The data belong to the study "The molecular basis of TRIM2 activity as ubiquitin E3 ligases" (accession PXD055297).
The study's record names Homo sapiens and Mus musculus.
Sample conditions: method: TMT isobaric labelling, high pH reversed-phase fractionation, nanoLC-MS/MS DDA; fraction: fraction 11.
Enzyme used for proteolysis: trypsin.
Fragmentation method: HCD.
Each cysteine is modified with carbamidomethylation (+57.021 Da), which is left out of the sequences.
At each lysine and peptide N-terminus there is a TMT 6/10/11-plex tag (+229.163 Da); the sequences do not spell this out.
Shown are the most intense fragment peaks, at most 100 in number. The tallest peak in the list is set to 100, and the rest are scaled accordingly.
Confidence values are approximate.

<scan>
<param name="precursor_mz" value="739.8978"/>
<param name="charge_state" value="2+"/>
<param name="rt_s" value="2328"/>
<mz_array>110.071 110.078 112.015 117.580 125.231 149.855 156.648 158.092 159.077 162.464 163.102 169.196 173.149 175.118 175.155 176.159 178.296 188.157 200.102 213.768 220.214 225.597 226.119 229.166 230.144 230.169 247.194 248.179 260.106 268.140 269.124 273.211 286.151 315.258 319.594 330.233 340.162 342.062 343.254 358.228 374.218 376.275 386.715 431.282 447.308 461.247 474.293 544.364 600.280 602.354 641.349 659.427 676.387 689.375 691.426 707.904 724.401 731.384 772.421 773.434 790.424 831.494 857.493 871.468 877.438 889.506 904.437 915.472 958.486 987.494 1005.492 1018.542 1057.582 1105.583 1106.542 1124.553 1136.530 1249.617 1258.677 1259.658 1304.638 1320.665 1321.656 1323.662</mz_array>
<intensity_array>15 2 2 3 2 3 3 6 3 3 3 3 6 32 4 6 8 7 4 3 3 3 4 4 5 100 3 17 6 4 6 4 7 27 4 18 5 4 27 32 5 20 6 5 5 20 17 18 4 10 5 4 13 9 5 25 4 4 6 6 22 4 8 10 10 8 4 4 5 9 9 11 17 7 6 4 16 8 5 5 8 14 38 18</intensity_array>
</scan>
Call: LMQSTVESAQR
Match confidence: 99%
Mods: only the fixed ones
Molecular formula: C58[13C]4H108N17[15N]O21S
Error: +3.3 ppm
Share of listed intensity explained: 43%
Bond coverage: 9 of 10
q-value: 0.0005
From protein: C-1-tetrahydrofolate synthase, cytoplasmic (Mthfd1, Q922D8)
Organism: Mus musculus
Precursor neutral mass: 1477.781 Da
Order not fixed by the main ion series: A9-Q10
Peak labels: 175.118 [y1], 374.218 [y3], 461.247 [y4], 877.438 [y8], 1005.492 [y9], 1136.530 [y10], 343.254 [b1], 474.293 [b2], 602.354 [b3], 689.375 [b4], 790.424 [b5], 889.506 [b6], 1018.542 [b7], 1105.583 [b8], 158.092 [y1-NH3], 286.151 [y2-NH3], 987.494 [y9-H2O], 772.421 [b5-H2O], 315.258 [a1], 731.384 [parent-NH3++], 230.169 [whole tag]